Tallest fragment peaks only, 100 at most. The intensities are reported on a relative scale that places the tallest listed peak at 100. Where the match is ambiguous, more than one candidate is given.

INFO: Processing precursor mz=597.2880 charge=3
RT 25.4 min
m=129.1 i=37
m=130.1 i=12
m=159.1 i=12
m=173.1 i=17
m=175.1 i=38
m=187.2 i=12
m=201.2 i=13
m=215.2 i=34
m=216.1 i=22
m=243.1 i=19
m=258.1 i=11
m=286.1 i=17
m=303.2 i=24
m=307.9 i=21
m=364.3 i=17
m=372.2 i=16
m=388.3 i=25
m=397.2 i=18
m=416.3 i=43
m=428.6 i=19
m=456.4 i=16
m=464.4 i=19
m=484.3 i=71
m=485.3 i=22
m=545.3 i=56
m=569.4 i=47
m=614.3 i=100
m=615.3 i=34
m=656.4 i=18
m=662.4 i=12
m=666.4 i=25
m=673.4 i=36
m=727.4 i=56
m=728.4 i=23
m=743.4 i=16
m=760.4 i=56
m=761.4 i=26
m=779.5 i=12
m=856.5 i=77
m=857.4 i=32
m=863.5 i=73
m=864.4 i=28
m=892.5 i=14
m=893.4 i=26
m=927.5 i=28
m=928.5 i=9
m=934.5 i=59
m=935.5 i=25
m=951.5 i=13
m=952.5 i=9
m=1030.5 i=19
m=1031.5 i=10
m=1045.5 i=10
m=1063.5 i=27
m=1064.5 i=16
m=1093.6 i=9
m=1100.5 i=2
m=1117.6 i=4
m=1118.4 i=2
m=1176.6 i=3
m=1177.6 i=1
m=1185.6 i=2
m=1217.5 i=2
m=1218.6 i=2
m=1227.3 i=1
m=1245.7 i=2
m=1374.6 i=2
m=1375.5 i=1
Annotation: 614.3 = b5+; 856.5 = b7+; 863.5 = y7+; 934.5 = y8+; 727.4 = b6+; 760.4 = y6+; 545.3 = y4+; 416.3 = y3+; 175.1 = y1+; 673.4 = y5+; 615.3 = b5+ M+1; 857.4 = b7+ M+1; 864.4 = y7+ M+1; 927.5 = b8+; 1063.5 = y9+; 761.4 = y6+ M+1; 935.5 = y8+ M+1; 303.2 = y2+; 728.4 = b6+ M+1; 307.9 = b5++; 428.6 = b7++; 243.1 = b4++; 1030.5 = b9+; 464.4 = b8++; 656.4 = y5-NH3+; 364.3 = b6++; 286.1 = y2-NH3+; 743.4 = y6-NH3+; 1064.5 = y9+ M+1; 1045.5 = y9-H2O+; 1031.5 = b9+ M+1; 928.5 = b8+ M+1; 1117.6 = b10+; 1176.6 = y10+; 1245.7 = b11+; 1217.5 = a11+; 1100.5 = b10-NH3+; 1374.6 = b12+; 1118.4 = b10+ M+1; 1375.5 = b12+ M+1; 1177.6 = y10+ M+1
Assignment: AREQELEACSQELQR
Match confidence: confident
Error: -0.2 ppm; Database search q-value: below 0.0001; Source protein: Leucine zipper putative tumor suppressor 2 (Lzts2, Q91YU6); Position in protein: 503-517; Order taken from the database: A1-Q4

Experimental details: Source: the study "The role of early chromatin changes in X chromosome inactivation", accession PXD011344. Species sampled: Mus musculus. Sample details: strain: TX1072 female embryonic stem cell line or derived clone; material: embryonic stem cell nuclear extract; extract: anti-FLAG immunoprecipitation, on-bead digest. The sample was digested using trypsin. MS instrument: Orbitrap Fusion | fragmentation: HCD. Expect fragment mass errors of up to 0.5 m/z.